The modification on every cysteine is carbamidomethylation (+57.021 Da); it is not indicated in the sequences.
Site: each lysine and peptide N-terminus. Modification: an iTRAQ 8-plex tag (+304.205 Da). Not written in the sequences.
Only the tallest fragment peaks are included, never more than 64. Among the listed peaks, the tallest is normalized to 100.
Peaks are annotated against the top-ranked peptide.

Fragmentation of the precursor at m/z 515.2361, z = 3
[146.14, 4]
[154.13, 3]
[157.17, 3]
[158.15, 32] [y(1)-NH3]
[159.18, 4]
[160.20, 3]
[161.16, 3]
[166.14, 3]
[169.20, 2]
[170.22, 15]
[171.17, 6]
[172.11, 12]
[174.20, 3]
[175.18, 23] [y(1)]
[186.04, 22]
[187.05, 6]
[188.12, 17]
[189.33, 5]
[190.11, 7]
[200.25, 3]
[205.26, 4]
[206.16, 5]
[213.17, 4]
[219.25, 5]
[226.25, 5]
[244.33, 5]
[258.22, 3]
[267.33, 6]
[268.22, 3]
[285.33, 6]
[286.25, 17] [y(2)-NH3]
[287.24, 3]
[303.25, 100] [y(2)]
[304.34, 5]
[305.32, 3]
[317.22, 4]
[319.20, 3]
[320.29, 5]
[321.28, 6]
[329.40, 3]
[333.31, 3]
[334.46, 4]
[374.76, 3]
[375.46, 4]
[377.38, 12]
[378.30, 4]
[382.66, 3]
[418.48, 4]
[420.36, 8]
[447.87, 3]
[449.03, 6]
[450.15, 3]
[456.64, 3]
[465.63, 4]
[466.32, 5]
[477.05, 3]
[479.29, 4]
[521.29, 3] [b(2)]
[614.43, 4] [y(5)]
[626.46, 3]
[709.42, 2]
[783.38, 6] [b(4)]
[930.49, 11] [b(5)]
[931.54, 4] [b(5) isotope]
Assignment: TDDM(ox)M(ox)VPDQR
How sure: probable, 90%
Competing matches: -
Elemental formula: C54[13C]7H102N17[15N]O24S2; Precursor mass error: -6.2 ppm; Share of listed intensity explained: 42%; Bonds covered: 5 of 9; Precursor neutral mass: 1542.686 Da

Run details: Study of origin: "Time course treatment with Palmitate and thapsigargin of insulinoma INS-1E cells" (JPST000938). The origin of the sample is Rattus rattus. Proteins were cut into peptides with trypsin. Which instrument and fragmentation? LTQ Orbitrap Velos and CID. Fragment m/z values are accurate only to about 0.5.